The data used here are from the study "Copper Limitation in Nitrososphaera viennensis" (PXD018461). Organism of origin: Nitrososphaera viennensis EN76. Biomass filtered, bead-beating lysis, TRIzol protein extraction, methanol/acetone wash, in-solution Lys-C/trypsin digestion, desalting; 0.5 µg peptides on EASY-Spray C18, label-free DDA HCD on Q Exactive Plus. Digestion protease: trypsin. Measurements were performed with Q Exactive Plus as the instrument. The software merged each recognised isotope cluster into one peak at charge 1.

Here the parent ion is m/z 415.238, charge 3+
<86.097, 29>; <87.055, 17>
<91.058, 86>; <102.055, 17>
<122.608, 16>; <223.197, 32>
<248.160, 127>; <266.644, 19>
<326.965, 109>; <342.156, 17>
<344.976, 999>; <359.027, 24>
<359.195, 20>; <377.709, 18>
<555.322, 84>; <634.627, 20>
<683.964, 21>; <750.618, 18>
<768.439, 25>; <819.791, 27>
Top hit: VGRIEVNVETK - 0.90
Chemical formula: C53H94N16O18
Calculated monoisotopic mass: 1242.6932 Da
Explained intensity: 18%
Bond coverage: 3 of 10
Source protein: DNA primase DnaG (dnaG, A0A060HGP2)
Location: 34-44
Residues whose order the peaks leave open: V1-E5, V6-N7, V8-E9, T10-K11
What each peak is: 86.097 (L/I immonium), 87.055 (N immonium), 102.055 (E immonium), 248.160 (y2), 359.195 (y3-H2O), 555.322 (b5), 768.439 (b7)